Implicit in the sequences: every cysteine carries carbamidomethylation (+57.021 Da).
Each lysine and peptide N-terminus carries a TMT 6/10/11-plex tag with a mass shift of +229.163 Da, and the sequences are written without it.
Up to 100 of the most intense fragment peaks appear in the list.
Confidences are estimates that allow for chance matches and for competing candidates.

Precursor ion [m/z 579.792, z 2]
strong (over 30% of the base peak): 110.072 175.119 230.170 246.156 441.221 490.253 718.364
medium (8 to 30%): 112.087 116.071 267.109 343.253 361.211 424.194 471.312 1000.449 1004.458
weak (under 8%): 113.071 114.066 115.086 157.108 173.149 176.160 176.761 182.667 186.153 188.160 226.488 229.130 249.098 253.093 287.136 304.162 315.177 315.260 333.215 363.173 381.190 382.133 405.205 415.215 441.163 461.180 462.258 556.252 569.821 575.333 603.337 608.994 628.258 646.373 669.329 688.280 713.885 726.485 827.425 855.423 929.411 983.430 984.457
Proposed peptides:
* MELDHER	very strong, 99%
Elemental formula: C45[13C]4H80N13[15N]O16S
Bond coverage: 6 of 6
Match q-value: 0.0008
Specificity: one end was not made by the enzyme
Order not fixed by the main ion series: none
Fragment ions: imm(H) = 110.072 | imm(R-NH3) = 112.087 | y1-H2O = 157.108 | y1 = 175.119 | cleaved tag = 230.170 | internal HE-H2O = 249.098 | internal DH = 253.093 | internal HE = 267.109 | y2-NH3 = 287.136 | y2 = 304.162 | a1 = 333.215 | b1 = 361.211 | internal DHE = 382.133 | y3-NH3 = 424.194 | y3 = 441.221 | a2 = 462.258 | b2 = 490.253 | y4 = 556.252 | b3 = 603.337 | y5 = 669.329 | b4 = 718.364 | a5 = 827.425 | b5 = 855.423 | b6 = 984.457

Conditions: The sample was prepared from Homo sapiens. Experimental condition: material: lysate mix of HEK293, K-562, HepG2 cells and placenta; method: kinobeads pull-down, TMT labelled. Proteolytic enzyme: trypsin.